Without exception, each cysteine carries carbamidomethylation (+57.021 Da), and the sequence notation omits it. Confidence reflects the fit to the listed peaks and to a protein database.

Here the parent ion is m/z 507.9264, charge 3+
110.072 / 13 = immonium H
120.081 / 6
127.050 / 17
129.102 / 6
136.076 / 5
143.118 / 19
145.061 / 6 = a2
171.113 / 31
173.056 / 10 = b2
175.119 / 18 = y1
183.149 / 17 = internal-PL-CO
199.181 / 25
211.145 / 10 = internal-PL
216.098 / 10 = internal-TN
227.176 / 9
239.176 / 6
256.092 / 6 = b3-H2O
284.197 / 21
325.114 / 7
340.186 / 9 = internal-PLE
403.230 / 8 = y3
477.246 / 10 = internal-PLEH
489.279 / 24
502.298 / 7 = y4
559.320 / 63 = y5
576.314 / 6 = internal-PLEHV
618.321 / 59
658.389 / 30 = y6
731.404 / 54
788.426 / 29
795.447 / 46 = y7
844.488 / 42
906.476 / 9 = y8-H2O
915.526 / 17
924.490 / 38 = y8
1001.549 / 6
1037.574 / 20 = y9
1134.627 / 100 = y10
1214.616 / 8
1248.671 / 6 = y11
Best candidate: GDTNPLEHVGVVER 0.99
Chemical formula: C64H104N20O23; Calculated mass: 1520.7583 Da; Precursor error: -0.6 ppm; Bonds covered: 11 of 13; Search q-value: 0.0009; Protein match: Sodium stibogluconate resistance protein (Tb07.27E10.660, Q57ZF5); Residues: 180-193; Neutral mass: 1520.757 Da; Termini: one end was not made by the enzyme; Residues whose order the peaks leave open: G1-D2, V12-E13

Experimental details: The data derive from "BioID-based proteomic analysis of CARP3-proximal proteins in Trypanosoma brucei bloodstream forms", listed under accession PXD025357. Organism(s): Trypanosoma brucei. Sample details: material: cells; time: bloodstream form. The protease used was trypsin. Instrument of acquisition: Q Exactive. Multiply charged fragments may be listed at their singly charged m/z, since the data were charge-deconvoluted.